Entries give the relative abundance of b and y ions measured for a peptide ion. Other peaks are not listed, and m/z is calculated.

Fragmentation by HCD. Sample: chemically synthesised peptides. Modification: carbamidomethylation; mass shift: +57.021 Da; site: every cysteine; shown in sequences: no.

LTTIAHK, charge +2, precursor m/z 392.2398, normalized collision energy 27
147.113=0.080 (y1)
215.139=0.310 (b2)
284.172=0.180 (y2)
285.174=0.080 (y5^2+)
335.698=0.100 (y6^2+)
355.209=0.200 (y3)
468.293=0.160 (y4)
569.341=1.000 (y5)
637.367=0.010 (b6)
670.388=0.640 (y6)

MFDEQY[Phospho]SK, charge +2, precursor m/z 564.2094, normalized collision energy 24
147.113=0.030 (y1)
234.145=0.030 (y2)
279.116=0.260 (b2)
394.143=0.100 (b3)
477.174=0.100 (y3)
498.689=0.200 (y7^2+)
523.186=0.020 (b4)
605.233=0.100 (y4)
651.244=0.020 (b5)
734.276=0.110 (y5)
849.303=1.000 (y6)
996.371=0.410 (y7)

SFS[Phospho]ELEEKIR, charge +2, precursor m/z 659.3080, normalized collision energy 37
175.119=0.370 (y1)
235.108=0.250 (b2)
288.203=0.160 (y2)
337.695=0.020 (y5^2+)
394.237=0.140 (y6^2+)
416.298=0.310 (y3)
458.759=0.030 (y7^2+)
545.341=0.500 (y4)
674.383=1.000 (y5)
787.467=0.780 (y6)
916.510=0.550 (y7)
1083.508=0.050 (y8)

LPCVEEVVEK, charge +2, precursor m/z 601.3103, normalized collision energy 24
147.113=0.060 (y1)
211.144=0.070 (b2)
276.155=0.030 (y2)
371.175=0.050 (b3)
375.224=0.020 (y3)
470.243=0.050 (b4)
474.292=0.030 (y4)
496.242=0.190 (y8^2+)
544.768=1.000 (y9^2+)
603.335=0.020 (y5)
732.377=0.160 (y6)
827.397=0.020 (b7)
831.446=0.070 (y7)
926.465=0.050 (b8)
991.477=0.160 (y8)
1055.508=0.050 (b9)
1088.529=0.030 (y9)

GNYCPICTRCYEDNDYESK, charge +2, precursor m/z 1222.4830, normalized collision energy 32
147.113=0.133 (y1)
172.072=0.200 (b2)
234.145=1.000 (y2)
335.135=0.667 (b3)
363.187=0.400 (y3)
495.166=0.267 (b4)
526.251=0.933 (y4)
641.278=0.267 (y5)
705.302=0.133 (b6)
755.321=0.733 (y6)
870.348=0.267 (y7)
966.381=0.067 (b8)
975.404=0.733 (y15^2+)
1055.419=0.400 (y16^2+)
1122.482=0.133 (b9)
1136.951=0.200 (y17^2+)
1574.619=0.133 (b12)
1689.645=0.133 (b13)

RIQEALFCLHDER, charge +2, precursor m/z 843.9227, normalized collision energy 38
175.119=0.350 (y1)
270.192=0.020 (b2)
304.162=1.000 (y2)
419.188=0.040 (y3)
527.294=0.060 (b4)
556.247=0.050 (y4)
598.331=0.040 (b5)
634.832=0.030 (b10^2+)
669.331=0.030 (y5)
692.346=0.070 (b11^2+)
711.415=0.080 (b6)
756.867=0.020 (b12^2+)
829.362=0.050 (y6)
858.483=0.100 (b7)
976.431=0.060 (y7)
1018.514=0.100 (b8)
1089.515=0.030 (y8)
1131.598=0.120 (b9)
1160.552=0.080 (y9)
1289.594=0.030 (y10)
1383.684=0.320 (b11)
1417.653=0.050 (y11)
1530.737=0.050 (y12)

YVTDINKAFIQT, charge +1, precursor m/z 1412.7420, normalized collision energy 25
479.214=0.030 (b4)
592.298=0.070 (b5)
706.341=0.100 (b6)
707.409=0.120 (y6)
821.452=0.150 (y7)
834.436=0.220 (b7)
905.473=0.530 (b8)
934.536=0.100 (y8)
1049.563=0.040 (y9)
1052.541=0.530 (b9)
1150.610=0.050 (y10)
1165.625=1.000 (b10)
1293.684=0.610 (b11)

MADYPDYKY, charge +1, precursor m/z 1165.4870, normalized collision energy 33
203.085=0.130 (b2)
310.176=0.420 (y2)
318.112=1.000 (b3)
473.239=0.390 (y3)
481.175=0.230 (b4)
578.228=0.110 (b5)
588.266=0.100 (y4)
685.319=0.940 (y5)
693.255=0.250 (b6)
848.383=0.390 (y6)
856.318=0.090 (b7)
963.409=0.050 (y7)
984.413=0.040 (b8)
1034.447=0.040 (y8)

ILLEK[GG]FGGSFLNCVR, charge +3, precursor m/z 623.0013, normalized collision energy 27
175.119=0.100 (y1)
227.175=0.480 (b2)
274.187=0.040 (y2)
331.176=0.040 (y5^2+)
340.259=0.040 (b3)
356.224=0.040 (b5^2+)
404.710=0.050 (y6^2+)
434.218=0.090 (y3)
548.261=0.420 (y4)
661.345=0.290 (y5)
699.851=0.350 (y11^2+)
711.440=0.030 (b5)
764.372=0.270 (y12^2+)
808.413=0.150 (y6)
820.914=1.000 (y13^2+)
877.456=0.280 (y14^2+)
895.445=0.080 (y7)
952.467=0.090 (y8)
1009.488=0.370 (y9)
1059.583=0.030 (b9)
1156.557=0.250 (y10)
1206.652=0.030 (b10)
1398.695=0.040 (y11)

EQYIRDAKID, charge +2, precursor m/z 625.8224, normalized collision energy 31
247.129=0.410 (y2)
258.108=0.310 (b2)
375.224=0.090 (y3)
421.172=0.080 (b3)
446.261=0.170 (y4)
497.272=0.060 (y8^2+)
502.762=0.180 (b8^2+)
559.304=1.000 (b9^2+)
561.301=0.140 (y9^2+)
690.357=0.050 (b5)
717.389=0.100 (y6)
805.384=0.250 (b6)
830.473=0.120 (y7)
876.421=0.270 (b7)
993.536=0.380 (y8)
1004.516=0.790 (b8)

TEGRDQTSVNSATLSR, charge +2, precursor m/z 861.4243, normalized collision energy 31
175.119=0.250 (y1)
559.247=0.125 (b5)
746.379=1.000 (y14^2+)
934.495=0.125 (y9)
1163.601=0.125 (y11)
1278.628=0.125 (y12)

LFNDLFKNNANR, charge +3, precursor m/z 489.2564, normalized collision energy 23
175.119=0.030 (y1)
237.625=0.010 (y4^2+)
261.160=0.220 (b2)
289.162=0.070 (y2)
358.694=0.180 (y6^2+)
360.199=0.100 (y3)
375.203=0.030 (b3)
432.228=0.120 (y7^2+)
474.242=0.380 (y4)
488.770=0.110 (y8^2+)
496.764=0.020 (b8^2+)
546.283=0.130 (y9^2+)
553.785=0.020 (b9^2+)
603.314=1.000 (b5)
676.839=0.590 (y11^2+)
716.380=0.120 (y6)
750.382=0.050 (b6)
863.448=0.090 (y7)
976.532=0.020 (y8)
992.520=0.010 (b8)

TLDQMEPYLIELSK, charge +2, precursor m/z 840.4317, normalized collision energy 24
147.113=0.030 (y1)
215.139=0.230 (b2)
234.145=0.080 (y2)
330.166=0.140 (b3)
347.229=0.060 (y3)
458.225=0.160 (b4)
476.271=0.190 (y4)
481.781=0.020 (y8^2+)
589.265=0.150 (b5)
589.356=0.080 (y5)
675.852=0.030 (y11^2+)
702.440=0.040 (y6)
718.308=0.130 (b6)
733.366=0.040 (y12^2+)
789.908=0.020 (y13^2+)
865.503=0.030 (y7)
962.556=1.000 (y8)
978.424=0.020 (b8)
1091.598=0.540 (y9)
1204.592=0.030 (b10)
1222.639=0.380 (y10)
1350.697=0.080 (y11)
1465.724=0.260 (y12)

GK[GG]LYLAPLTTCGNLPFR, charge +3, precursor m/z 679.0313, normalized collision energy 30
175.119=0.090 (y1)
300.167=0.220 (b2)
322.187=0.080 (y2)
413.251=0.230 (b3)
419.240=0.870 (y3)
429.248=0.100 (b7^2+)
432.213=0.130 (y7^2+)
482.737=0.090 (y8^2+)
532.324=0.170 (y4)
576.314=0.190 (b4)
638.329=0.550 (y11^2+)
646.367=0.240 (y5)
673.848=0.150 (y12^2+)
689.398=0.310 (b5)
703.389=0.970 (y6)
760.435=1.000 (b6)
857.488=0.090 (b7)
863.419=0.920 (y7)
964.467=0.800 (y8)
970.572=0.250 (b8)
1065.515=0.630 (y9)
1071.620=0.090 (b9)
1178.599=0.100 (y10)
1275.651=0.070 (y11)